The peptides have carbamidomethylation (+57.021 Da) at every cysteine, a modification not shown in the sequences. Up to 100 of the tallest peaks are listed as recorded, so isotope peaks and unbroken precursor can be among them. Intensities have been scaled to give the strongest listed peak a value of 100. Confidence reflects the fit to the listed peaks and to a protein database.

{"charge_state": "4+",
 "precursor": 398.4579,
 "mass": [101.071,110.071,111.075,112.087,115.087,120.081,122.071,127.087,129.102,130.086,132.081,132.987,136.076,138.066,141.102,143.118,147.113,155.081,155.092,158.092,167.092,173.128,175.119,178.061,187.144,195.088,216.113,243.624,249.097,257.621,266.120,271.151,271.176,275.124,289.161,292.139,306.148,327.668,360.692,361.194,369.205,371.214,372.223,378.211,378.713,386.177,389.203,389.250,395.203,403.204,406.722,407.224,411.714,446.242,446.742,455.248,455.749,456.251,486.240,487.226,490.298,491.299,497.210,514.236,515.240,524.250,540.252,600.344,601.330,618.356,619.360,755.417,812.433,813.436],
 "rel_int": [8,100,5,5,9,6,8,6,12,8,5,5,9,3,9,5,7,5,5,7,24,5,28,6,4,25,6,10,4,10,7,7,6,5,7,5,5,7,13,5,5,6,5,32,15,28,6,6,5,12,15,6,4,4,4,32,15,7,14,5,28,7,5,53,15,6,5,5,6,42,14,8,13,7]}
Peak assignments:
imm Q: 101.071
imm H: 110.071
imm H M+1: 111.075
imm R-NH3: 112.087
int(PG-CO): 127.087
int(PG): 155.081
y_1-NH3: 158.092
int(GH-CO): 167.092
y_1: 175.119
int(GH): 195.088
b_4 2+: 257.621
int(NR): 271.151
y_2-NH3: 271.176
int(PGH): 292.139
b_5 2+: 306.148
y_6-H2O 2+: 369.205
y_3-NH3: 372.223
y_6 2+: 378.211
y_6 2+ M+1: 378.713
b_3: 386.177
y_3: 389.250
y_7 2+: 406.722
y_7 2+ M+1: 407.224
y_8-H2O 2+: 446.242
y_8-H2O 2+ M+1: 446.742
y_8 2+: 455.248
y_8 2+ M+1: 455.749
y_8 2+ M+2: 456.251
a_4: 486.240
y_4: 490.298
y_4 M+1: 491.299
b_4-NH3: 497.210
b_4: 514.236
b_4 M+1: 515.240
y_5-H2O: 600.344
y_5-NH3: 601.330
y_5: 618.356
y_5 M+1: 619.360
y_6: 755.417
y_7: 812.433
y_7 M+1: 813.436
What it could be:
1) DNRQPAPGHQTTLR - confident
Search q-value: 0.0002
Source protein: Complement C3 (C3, P01026)
Species: Rattus norvegicus
Observed mass: 1589.802 Da
Residues the ladder does not order: D1-R3, T12-L13

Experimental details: The biological source of the sample is Rattus norvegicus. Experimental condition: method: nanoLC-MS/MS, data-dependent acquisition, label-free. Digestion protease: trypsin.